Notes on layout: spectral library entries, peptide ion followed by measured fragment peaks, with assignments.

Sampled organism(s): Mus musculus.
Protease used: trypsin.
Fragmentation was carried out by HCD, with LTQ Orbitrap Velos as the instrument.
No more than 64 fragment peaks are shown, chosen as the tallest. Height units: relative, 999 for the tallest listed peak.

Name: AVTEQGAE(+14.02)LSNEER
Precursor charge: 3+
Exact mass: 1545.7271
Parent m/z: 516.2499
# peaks
[116.071, 420]
[129.067, 89]
[129.101, 288]
[133.086, 138]
[136.076, 346]
[143.118, 899] "a2"
[145.098, 118]
[147.113, 104]
[155.081, 87]
[158.092, 194] "y1-NH3"
[159.076, 99]
[159.113, 231]
[171.113, 354] "b2"
[173.092, 179]
[173.128, 154]
[175.119, 865] "y1"
[183.114, 85]
[187.071, 112]
[187.108, 124]
[187.145, 437]
[192.125, 90]
[199.060, 296]
[201.085, 82]
[201.123, 104]
[203.105, 204]
[215.140, 191]
[231.099, 190]
[236.139, 153]
[254.151, 300] "b3-H2O"
[262.151, 83]
[264.136, 109]
[282.146, 95]
[288.203, 371]
[297.119, 84]
[304.162, 393] "y2"
[339.213, 103]
[341.142, 83]
[369.226, 103]
[433.201, 115] "y3"
[451.770, 113]
[482.305, 109]
[504.272, 108]
[507.288, 245]
[507.782, 108]
[518.293, 100]
[530.220, 110] "y4-NH3"
[547.244, 301] "y4"
[574.297, 85]
[577.257, 206]
[590.297, 85]
[617.248, 110] "y5-NH3"
[633.322, 236]
[634.280, 999] "y5"
[647.335, 178]
[657.312, 81] "b7"
[706.303, 154]
[732.388, 311]
[746.370, 126]
[747.362, 397] "y6"
[760.422, 293]
[819.395, 216]
[858.402, 80]
[890.411, 101] "y7"
[1018.461, 93] "y9"
Assignment confidence: good, 85%

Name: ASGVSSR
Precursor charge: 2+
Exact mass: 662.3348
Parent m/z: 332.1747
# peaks
[60.045, 65] "immonium S"
[72.081, 163] "immonium V"
[83.061, 66]
[84.081, 107]
[86.061, 28]
[86.097, 106]
[87.045, 88]
[88.076, 37]
[89.060, 32]
[90.001, 39]
[92.017, 45]
[98.985, 31]
[106.087, 209]
[113.071, 105]
[115.021, 38]
[116.070, 51]
[129.102, 289]
[130.086, 220]
[131.082, 263] "a2"
[136.932, 55]
[141.065, 58] "b2-H2O"
[145.061, 44]
[147.113, 548]
[154.942, 100]
[157.099, 40]
[157.133, 254]
[158.092, 71] "y1-NH3"
[158.996, 40]
[159.076, 150] "b2"
[160.043, 29]
[172.097, 46]
[172.952, 112]
[175.120, 178] "y1"
[184.040, 40]
[185.127, 103]
[190.962, 40]
[198.082, 84]
[200.094, 30]
[200.139, 52]
[209.128, 133]
[210.025, 81]
[218.046, 44]
[218.150, 344]
[219.158, 32]
[221.086, 76]
[234.907, 169]
[239.094, 38]
[245.124, 56] "y2-NH3"
[252.022, 60]
[252.918, 999]
[257.992, 30]
[262.149, 55] "y2"
[270.928, 247]
[272.149, 260]
[273.035, 95]
[290.160, 199]
[313.167, 49]
[314.131, 51]
[315.153, 30]
[349.182, 366] "y3"
[448.247, 72] "y4"
[505.273, 274] "y5"
[592.299, 72] "y6"
[593.293, 28]
Assignment confidence: firm, 99%